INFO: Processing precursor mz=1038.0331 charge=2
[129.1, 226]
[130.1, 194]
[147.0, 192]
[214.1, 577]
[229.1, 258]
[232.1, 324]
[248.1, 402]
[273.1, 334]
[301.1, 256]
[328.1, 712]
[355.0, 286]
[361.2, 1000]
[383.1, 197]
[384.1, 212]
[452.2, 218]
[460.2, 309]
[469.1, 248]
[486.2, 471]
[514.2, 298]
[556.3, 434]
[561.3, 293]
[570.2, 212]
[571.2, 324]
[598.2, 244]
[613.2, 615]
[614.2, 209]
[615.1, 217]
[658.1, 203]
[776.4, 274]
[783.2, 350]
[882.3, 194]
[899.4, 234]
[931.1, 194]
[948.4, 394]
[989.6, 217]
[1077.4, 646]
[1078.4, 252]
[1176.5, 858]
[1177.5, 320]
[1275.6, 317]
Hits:
  VNNWTGQVVENC[+57.0215]LTVLTK, 99%
Backbone bonds with an ion: 13 of 17 | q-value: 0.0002 | Source protein: Dynein light chain Tctex-type (Dlc90F, Q94524) | Residues: 37-54 | Taxon: Drosophila melanogaster | Order not shown by the fragments: V1-N2, G6-Q7, N11-L13
Marked peaks: 361.2 (y3), 1176.5 (y10), 328.1 (b3), 1077.4 (y9), 214.1 (b2), 486.2 (a4), 248.1 (y2), 948.4 (y8), 783.2 (b7-NH3), 1177.5 (y10 isotope), 1275.6 (y11), 460.2 (y4), 514.2 (b4), 561.3 (y5), 1078.4 (y9 isotope), 598.2 (b5-NH3), 899.4 (b8), 129.1 (y1-H2O), 615.1 (b5), 882.3 (b8-NH3), 147.0 (y1)

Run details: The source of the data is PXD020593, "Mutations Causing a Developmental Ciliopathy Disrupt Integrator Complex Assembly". The study covers Drosophila melanogaster and Homo sapiens. The enzyme used for digestion was trypsin. The mass spectrometer used for acquisition was Orbitrap Fusion. The fragment scans are low resolution (about ±0.5 m/z).